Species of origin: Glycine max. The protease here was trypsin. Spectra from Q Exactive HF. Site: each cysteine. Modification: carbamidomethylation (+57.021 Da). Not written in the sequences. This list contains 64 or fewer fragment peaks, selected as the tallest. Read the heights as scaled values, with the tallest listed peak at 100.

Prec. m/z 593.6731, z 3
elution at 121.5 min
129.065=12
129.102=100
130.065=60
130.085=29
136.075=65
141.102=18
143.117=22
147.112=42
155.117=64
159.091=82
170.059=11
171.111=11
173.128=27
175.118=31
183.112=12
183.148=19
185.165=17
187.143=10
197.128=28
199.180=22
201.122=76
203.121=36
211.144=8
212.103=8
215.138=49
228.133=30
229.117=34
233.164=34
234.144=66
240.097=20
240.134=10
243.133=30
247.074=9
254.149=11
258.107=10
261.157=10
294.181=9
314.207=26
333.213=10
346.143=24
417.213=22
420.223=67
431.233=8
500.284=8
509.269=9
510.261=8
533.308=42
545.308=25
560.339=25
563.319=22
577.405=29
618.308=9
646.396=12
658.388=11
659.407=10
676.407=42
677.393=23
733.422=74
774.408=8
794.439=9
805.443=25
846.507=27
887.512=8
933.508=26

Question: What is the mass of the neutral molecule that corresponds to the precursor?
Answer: That works out to 1777.997 Da: (m/z − 1.00728) × 3.

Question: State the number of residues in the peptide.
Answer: A total of 15 residues.

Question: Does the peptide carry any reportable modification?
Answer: Modifications to report: none.

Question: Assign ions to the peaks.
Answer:
m/z 147.11: y1 +K
m/z 234.14: y2 +S
m/z 420.22: y3 +W
m/z 533.31: y4 +L
m/z 646.40: y5 +L
m/z 733.42: y6 +S
m/z 846.51: y7 +L
m/z 563.32: b5
m/z 676.41: b6 +L
m/z 805.44: b7 +E
m/z 933.51: b8 +Q
m/z 129.10: y1-H2O
m/z 130.09: y1-NH3
m/z 545.31: b5-H2O
m/z 658.39: b6-H2O
m/z 314.21: int(LSL)
m/z 500.28: int(SLLW)
m/z 136.08: imm(Y)
m/z 159.09: imm(W)

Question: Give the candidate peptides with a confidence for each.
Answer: KYGLTLEQLSLLWSK
Confidence: 0.99

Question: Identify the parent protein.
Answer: allantoinase (LOC100795029, I1MEH3), residues 413 to 427; it is shared, with other genes numbering 1.